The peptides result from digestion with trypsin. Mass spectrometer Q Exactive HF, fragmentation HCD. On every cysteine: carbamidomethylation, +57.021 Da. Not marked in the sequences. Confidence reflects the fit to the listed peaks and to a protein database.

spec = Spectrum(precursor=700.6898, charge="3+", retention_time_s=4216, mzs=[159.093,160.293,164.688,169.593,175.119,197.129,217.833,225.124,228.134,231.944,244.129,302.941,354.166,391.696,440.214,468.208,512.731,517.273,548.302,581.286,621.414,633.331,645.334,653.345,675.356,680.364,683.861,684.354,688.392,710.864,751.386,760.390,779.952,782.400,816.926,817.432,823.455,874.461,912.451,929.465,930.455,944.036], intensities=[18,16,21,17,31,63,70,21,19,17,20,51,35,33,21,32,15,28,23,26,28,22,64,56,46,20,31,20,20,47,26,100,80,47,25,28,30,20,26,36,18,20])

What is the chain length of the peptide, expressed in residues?
Peptide length = 17 residues.

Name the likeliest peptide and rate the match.
[-17.0265]-QIENIVDKTFFHQENVR [very strong, 99%]

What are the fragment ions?
ion	m/z
y12^2	760.390
y5	645.334
a2	197.129
y10^2	653.345
y6	782.400
y11^2	710.864
y7	929.465
b3	354.166
y6^2	391.696
b4	468.208
y1	175.119
y13^2 iso1	817.432
y4	517.273
y12-H2O^2	751.386
b5	581.286
y13^2	816.926
b2	225.124
a4	440.214
b6	680.364
DK internal	244.129
NI internal	228.134